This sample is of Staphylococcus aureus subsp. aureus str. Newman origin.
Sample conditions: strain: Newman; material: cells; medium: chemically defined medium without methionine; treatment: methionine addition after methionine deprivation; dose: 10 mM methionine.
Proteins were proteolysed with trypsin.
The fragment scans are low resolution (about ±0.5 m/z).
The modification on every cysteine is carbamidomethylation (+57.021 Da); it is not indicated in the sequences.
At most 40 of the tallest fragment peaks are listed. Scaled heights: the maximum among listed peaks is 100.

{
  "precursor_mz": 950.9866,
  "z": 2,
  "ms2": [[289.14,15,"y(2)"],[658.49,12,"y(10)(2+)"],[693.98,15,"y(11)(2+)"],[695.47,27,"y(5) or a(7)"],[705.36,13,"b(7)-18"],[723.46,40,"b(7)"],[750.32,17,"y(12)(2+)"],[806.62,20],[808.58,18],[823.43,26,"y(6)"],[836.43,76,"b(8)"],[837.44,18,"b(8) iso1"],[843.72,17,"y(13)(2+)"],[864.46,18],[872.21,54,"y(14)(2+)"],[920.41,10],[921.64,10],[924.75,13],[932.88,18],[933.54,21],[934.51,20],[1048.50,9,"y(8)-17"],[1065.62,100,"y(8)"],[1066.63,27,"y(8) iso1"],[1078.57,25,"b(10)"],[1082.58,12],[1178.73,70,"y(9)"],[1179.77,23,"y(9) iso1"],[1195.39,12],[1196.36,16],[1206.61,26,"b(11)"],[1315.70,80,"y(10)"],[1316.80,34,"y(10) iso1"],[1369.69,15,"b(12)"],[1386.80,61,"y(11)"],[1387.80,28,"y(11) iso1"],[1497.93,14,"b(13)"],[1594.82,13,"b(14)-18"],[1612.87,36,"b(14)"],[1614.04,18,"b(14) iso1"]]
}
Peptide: SAGWIAHILEQYKDNR (firm, 99%)
Formula: C85H129N25O25; Theoretical neutral mass: 1899.9591 Da; Intensity explained: 83%; Cleavages seen: 12 of 15; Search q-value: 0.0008; Protein's organism: Staphylococcus aureus; Neutral mass: 1899.959 Da